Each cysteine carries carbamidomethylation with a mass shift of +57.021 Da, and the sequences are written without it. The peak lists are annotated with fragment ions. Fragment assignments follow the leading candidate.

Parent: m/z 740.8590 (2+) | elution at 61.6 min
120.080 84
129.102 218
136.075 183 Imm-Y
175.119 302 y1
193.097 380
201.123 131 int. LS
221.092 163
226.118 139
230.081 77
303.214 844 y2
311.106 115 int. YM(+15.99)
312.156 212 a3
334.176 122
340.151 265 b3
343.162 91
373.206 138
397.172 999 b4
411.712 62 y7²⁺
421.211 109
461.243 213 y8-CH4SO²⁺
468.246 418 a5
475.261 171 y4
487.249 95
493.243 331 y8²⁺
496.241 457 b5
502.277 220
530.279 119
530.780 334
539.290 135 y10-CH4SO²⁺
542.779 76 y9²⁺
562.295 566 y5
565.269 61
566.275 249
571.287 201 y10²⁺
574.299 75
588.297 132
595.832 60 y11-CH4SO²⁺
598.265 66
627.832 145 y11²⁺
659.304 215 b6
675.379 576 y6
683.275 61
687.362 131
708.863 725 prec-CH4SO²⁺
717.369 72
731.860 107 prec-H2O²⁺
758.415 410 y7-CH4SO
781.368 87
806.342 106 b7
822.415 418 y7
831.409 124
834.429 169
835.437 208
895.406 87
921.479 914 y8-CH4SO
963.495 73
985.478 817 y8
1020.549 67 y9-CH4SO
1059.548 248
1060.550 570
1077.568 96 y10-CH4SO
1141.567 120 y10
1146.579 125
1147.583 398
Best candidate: (-17.03)-QDIGVYM(+15.99)LSGDKR (99%)
Modified residues: cyclisation to pyroglutamate on the N-terminus and oxidation on M7
Theoretical neutral mass: 1479.7028 Da
Explained intensity: 67%
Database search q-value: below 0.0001
Source protein: Polyamine N-acetyltransferase 1 (KIW84_072501, A0A9D4VMG0)
Protein's organism: Pisum sativum
Order not shown by the fragments: Q1-D2, G10-D11
Probably mixed in: GYISPQFVTNPEK, charge 2, m/z 740.38; its peaks: b2 221.092, b3 334.176, y3 373.206, b4 421.211, y4 487.249, y5 588.297, y9 1059.548, y10 1146.579

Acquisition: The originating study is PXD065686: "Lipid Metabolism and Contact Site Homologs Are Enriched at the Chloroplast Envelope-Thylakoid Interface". The origin of the sample is Lathyrus oleraceus. The sample: material: chloroplast membrane fraction; extract: sucrose gradient membrane fraction, in-gel tryptic digest. The peptides come from proteins digested with trypsin. Spectrometer: Orbitrap Eclipse.